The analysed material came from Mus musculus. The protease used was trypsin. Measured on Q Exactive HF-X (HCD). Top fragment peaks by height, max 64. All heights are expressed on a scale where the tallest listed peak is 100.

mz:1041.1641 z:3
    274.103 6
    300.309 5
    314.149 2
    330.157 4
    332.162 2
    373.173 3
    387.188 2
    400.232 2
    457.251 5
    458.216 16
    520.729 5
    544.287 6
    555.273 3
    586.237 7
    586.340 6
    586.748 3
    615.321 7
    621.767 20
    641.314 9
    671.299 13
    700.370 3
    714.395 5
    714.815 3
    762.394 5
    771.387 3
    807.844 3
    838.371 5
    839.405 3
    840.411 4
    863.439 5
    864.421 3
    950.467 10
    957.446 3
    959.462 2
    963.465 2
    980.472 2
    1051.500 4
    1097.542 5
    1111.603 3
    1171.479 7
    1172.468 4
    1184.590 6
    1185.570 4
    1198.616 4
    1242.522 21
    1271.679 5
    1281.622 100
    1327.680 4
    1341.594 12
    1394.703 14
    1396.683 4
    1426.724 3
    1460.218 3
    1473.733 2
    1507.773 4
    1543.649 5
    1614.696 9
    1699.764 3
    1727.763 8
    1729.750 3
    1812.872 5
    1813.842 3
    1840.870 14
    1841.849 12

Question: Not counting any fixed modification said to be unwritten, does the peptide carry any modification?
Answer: Modified: yes (acetylation on the N-terminus).

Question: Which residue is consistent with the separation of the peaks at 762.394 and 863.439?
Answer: Delta = 101.045; match: threonine (T) (residue mass 101.048).

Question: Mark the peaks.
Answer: 274.103 [int GES] | 314.149 [int PSF-H2O] | 330.157 [b2] | 332.162 [int PSF] | 373.173 [int AVSD] | 387.188 [int SDAL] | 400.232 [y4] | 457.251 [y5] | 458.216 [b3] | 520.729 [b9++] | 544.287 [y6] | 555.273 [b4] | 586.237 [b10++] | 615.321 [y7] | 621.767 [b11++] | 641.314 [y13++] | 671.299 [b12++] | 714.815 [b13++] | 762.394 [y8] | 807.844 [b15++] | 838.371 [b7] | 863.439 [y9] | 950.467 [y10] | 1097.542 [y11] | 1171.479 [b10] | 1184.590 [y12] | 1242.522 [b11] | 1281.622 [y13] | 1341.594 [b12] | 1394.703 [y14] | 1396.683 [y28++] | 1507.773 [y15] | 1543.649 [b14] | 1614.696 [b15] | 1727.763 [b16] | 1812.872 [a17] | 1840.870 [b17]

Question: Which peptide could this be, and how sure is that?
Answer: [Acetyl]-MRQPPGESDMAVSDALLPSFSTFASGPAGR
Probability: 99%

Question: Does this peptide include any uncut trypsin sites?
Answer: missed=1; after R2.

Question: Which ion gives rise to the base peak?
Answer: m/z 1281.622 is due to y13, that is, the last 13 residues (PSFSTFASGPAGR), charge 1+.

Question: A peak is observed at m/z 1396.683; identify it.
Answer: The ion y28++ gives the peak at m/z 1396.683; it corresponds to the last 28 residues (QPPGESDMAVSDALLPSFSTFASGPAGR), charge 2+.